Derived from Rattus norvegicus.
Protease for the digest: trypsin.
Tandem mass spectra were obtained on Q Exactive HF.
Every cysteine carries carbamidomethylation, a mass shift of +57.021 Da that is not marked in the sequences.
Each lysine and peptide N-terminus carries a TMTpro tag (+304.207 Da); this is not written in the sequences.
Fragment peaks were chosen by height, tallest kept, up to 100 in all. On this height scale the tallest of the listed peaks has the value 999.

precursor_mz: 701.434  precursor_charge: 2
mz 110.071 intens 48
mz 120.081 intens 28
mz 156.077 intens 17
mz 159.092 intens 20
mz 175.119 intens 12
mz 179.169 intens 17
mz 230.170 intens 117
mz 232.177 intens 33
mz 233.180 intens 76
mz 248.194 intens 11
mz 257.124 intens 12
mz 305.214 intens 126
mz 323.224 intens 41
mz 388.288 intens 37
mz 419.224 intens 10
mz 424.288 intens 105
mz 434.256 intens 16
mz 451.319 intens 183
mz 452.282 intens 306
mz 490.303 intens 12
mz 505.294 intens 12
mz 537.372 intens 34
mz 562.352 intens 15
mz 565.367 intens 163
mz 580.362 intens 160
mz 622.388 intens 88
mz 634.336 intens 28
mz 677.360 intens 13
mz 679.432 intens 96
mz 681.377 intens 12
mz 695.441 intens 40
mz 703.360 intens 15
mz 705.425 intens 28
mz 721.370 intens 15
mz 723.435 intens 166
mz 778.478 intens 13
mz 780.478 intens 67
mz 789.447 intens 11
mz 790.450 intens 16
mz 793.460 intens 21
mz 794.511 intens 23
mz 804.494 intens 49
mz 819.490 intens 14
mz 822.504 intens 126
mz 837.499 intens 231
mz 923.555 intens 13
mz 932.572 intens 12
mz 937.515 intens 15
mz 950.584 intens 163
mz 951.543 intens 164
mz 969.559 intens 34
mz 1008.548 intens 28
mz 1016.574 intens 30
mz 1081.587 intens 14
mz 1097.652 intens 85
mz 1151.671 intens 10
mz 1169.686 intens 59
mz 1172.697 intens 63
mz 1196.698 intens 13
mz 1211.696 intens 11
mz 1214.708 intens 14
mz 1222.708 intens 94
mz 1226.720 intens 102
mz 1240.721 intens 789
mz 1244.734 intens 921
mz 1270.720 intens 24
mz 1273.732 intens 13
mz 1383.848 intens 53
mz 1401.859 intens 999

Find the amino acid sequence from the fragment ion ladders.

The precursor is at m/z 701.434, its charge is 2+, and its neutral mass is 1400.853 Da.

Starting from water plus a proton (19.018), the y series reads from the C-terminus:
y1 451.319: +432.301 = K(+304.21)
y2 580.362: +129.043 = E
y3 679.432: +99.070 = V
y4 780.478: +101.046 = T
y5 837.499: +57.021 = G
y6 950.584: +113.085 = L/I
Intact peptide (MH+) less the final y ion: 451.28 = F with the terminal +304.21

In the b series, reading runs from the N-terminus and begins at a proton (1.007):
b1 452.282: +451.275 = F with the terminal +304.21
b2 565.367: +113.085 = L/I
b3 622.388: +57.021 = G
b4 723.435: +101.047 = T
b5 822.504: +99.069 = V
b6 951.543: +129.039 = E
Delta mass, final b ion to full peptide (MH+ minus water): 432.31 = K(+304.21)

Answer: the peptide is FLGTVEK, with calculated mass 1400.852 Da. Note that the steps do not separate L from I.

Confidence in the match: 0.99
Annotation: 451.319: y1; 580.362: y2; 679.432: y3; 780.478: y4; 837.499: y5; 950.584: y6; 452.282: b1; 565.367: b2; 622.388: b3; 723.435: b4; 822.504: b5; 951.543: b6; 562.352: y2-H2O; 819.490: y5-H2O; 932.572: y6-H2O; 705.425: b4-H2O; 804.494: b5-H2O; 424.288: a1; 537.372: a2; 695.441: a4; 794.511: a5; 923.555: a6; 1401.859: precursor; 120.081: immonium F; 305.214: cleaved tag